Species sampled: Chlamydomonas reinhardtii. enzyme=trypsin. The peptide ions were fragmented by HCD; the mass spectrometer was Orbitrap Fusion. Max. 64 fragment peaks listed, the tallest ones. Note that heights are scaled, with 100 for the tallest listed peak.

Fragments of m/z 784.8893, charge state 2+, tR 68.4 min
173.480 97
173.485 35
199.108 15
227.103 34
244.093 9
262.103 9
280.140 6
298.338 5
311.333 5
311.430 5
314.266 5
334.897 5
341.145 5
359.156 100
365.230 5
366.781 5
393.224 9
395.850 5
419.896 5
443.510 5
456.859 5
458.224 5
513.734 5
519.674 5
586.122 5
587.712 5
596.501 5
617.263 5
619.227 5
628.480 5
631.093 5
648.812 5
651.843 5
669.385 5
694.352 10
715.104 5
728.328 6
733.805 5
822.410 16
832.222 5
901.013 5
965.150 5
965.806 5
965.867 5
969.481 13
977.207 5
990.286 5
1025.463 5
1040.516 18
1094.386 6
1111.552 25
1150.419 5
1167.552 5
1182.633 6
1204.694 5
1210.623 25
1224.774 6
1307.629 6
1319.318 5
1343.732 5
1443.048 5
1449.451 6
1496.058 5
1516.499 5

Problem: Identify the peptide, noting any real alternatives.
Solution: AAHITAEQFAAVPEN (99%)

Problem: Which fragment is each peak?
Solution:
  244.09 y2-H2O
  262.10 y2
  280.14 b3
  341.15 y3-H2O
  359.16 y3
  365.23 a4
  393.22 b4
  458.22 y4
  694.35 b7
  822.41 b8
  969.48 b9
  1040.52 b10
  1111.55 b11
  1182.63 a12
  1210.62 b12

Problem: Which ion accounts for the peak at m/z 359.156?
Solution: That's y3 at m/z 359.156, in other words the last 3 residues (PEN), charge 1+.

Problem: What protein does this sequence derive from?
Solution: RRM domain-containing protein (CHLRE_16g695450v5, A0A2K3CSA5), residues 611 to 625.